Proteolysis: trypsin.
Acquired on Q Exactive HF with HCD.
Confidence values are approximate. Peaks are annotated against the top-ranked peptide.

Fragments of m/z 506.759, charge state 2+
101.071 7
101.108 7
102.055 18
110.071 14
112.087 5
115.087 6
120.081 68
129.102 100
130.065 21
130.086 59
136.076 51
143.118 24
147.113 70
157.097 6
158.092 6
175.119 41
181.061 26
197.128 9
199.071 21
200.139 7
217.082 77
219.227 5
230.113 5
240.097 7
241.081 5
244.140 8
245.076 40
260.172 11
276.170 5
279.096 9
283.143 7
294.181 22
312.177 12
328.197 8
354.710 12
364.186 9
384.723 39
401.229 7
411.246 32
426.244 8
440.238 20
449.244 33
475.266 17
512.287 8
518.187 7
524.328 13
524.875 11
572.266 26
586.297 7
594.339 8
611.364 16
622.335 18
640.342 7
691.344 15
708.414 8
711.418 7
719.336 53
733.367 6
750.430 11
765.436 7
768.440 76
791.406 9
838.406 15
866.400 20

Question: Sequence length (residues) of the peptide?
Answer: The peptide has 9 residues.

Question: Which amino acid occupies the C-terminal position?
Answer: K (lysine).

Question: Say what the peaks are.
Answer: 129.102 is y1-H2O+; 217.082 is a2+; 768.440 is y7+; 147.113 is y1+; 120.081 is F immonium; 130.086 is y1-NH3+; 719.336 is b7+; 245.076 is b2+; 384.723 is y7++; 449.244 is y8++; 572.266 is b6+; 294.181 is y2+; 440.238 is y8-H2O++; 866.400 is b8+; 102.055 is E immonium; 691.344 is a7+; 838.406 is a8+; 312.177 is y5-NH3++; 328.197 is GAKA internal; 512.287 is y4+; 200.139 is AK internal; 711.418 is y6+; 101.108 is K immonium; 276.170 is y2-H2O+

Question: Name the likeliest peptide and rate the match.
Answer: DEGAKAFFK (confidence 99%)
Likely interfering peptide: QEYDESGPSIVHR [z=3] - 175.119 is y1+; 411.246 is y3+; 524.328 is y4+; 611.364 is y5+; 708.414 is y6+; 765.436 is y7+